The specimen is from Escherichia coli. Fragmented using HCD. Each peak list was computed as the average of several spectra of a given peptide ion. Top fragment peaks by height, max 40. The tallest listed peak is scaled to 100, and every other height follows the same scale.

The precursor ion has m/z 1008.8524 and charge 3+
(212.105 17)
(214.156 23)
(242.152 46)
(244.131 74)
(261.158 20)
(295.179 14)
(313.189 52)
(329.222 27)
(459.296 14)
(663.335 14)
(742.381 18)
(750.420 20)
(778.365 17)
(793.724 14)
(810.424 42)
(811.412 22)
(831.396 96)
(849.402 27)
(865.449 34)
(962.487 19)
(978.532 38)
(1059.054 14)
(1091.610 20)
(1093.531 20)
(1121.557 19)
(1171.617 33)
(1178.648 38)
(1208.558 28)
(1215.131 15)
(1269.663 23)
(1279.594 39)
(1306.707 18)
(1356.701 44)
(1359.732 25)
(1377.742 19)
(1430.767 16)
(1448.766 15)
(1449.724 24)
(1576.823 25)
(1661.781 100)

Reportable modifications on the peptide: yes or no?
None.

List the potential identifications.
QLAPWSPQPDKAEQAAQSLLDQYAQLK (confidence 0.99)

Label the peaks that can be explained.
459.30: y4; 750.42: y6; 865.45: y7; 978.53: y8; 1091.61: y9; 1178.65: y10; 1306.71: y11; 1377.74: y12; 1059.05: y19++; 1171.62: y21++; 1215.13: y22++; 1356.70: y24++; 242.15: b2; 313.19: b3; 1359.73: y12-H2O; 1430.77: y13-H2O; 295.18: b3-H2O; 214.16: a2; 244.13: internal-DK

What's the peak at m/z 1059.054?
The ion at m/z 1059.054 is y19++, corresponding to the last 19 residues (PDKAEQAAQSLLDQYAQLK), charge 2+.

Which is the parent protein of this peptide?
Vitamin B12-binding protein (btuF, P37028), residues 121 to 147.

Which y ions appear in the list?
y4, y6, y7, y8, y9, y10, y11, y12, y19, y21, y22 and y24.